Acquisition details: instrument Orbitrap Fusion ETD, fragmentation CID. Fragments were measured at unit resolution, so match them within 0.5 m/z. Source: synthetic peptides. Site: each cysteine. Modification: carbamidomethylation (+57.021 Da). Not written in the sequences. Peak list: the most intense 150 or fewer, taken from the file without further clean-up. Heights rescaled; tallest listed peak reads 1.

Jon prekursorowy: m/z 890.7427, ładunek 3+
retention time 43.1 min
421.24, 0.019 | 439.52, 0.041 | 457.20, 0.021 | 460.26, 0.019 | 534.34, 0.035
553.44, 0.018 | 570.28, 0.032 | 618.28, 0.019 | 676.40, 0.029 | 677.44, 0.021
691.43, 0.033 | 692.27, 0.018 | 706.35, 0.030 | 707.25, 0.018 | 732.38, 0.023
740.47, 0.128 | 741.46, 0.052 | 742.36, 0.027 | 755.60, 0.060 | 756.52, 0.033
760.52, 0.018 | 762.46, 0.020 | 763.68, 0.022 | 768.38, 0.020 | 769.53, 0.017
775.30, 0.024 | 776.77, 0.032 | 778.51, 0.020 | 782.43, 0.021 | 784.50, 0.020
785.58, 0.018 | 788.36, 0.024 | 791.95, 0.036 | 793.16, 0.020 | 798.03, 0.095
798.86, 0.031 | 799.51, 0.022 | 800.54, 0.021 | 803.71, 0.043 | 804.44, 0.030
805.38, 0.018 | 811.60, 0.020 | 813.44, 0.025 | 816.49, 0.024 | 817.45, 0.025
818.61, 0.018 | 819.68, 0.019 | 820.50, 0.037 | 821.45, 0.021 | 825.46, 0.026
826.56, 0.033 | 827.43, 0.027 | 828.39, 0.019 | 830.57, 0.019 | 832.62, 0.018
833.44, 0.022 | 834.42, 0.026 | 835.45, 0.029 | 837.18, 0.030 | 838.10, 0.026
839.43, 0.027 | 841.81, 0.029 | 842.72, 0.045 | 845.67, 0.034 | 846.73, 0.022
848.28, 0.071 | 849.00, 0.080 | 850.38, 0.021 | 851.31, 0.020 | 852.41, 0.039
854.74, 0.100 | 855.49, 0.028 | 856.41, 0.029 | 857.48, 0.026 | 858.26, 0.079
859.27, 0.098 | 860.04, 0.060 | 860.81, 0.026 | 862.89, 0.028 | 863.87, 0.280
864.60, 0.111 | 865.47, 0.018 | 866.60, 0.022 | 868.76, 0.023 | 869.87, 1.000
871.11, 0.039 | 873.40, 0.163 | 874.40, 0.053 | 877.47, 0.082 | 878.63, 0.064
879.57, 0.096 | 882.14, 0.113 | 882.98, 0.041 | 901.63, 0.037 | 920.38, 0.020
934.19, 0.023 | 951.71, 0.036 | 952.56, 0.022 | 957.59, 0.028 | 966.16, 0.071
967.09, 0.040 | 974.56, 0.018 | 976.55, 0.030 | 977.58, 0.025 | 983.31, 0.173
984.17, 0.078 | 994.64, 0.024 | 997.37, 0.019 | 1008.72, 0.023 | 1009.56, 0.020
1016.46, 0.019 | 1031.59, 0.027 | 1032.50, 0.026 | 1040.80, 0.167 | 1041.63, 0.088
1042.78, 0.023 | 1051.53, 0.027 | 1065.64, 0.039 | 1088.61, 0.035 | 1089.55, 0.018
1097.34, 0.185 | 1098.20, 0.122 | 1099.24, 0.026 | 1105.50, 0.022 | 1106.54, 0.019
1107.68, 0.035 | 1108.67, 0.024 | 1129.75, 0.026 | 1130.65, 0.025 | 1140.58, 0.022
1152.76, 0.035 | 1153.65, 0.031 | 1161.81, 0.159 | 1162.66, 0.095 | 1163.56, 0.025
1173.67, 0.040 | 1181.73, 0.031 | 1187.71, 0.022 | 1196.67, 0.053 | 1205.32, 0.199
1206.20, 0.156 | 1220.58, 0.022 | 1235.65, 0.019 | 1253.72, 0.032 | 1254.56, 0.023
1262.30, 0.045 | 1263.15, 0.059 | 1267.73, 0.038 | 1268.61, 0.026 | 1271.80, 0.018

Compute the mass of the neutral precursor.
2669.206 Da. Working: subtract the proton mass 1.00728 from the m/z, then multiply by 3.

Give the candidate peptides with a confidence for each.
1. M(+15.99)NSELDYYEKFEEVHGILM(+15.99)YK 99%

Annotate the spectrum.
* 457.20 = y3
* 570.28 = y4
* 706.35 = b6
* 740.47 = y6
* 741.46 = y6+i
* 877.47 = y7
* 976.55 = y8
* 983.31 = y15^2
* 1040.80 = y16^2
* 1097.34 = y17^2
* 1161.81 = y18^2
* 1205.32 = y19^2

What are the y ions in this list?
y3, y4, y6, y7, y8, y15, y16, y17, y18 and y19.

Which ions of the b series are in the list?
b6.

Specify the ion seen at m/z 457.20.
The signal at m/z 457.20 corresponds to y3, namely the last 3 residues (MYK), charge 1+.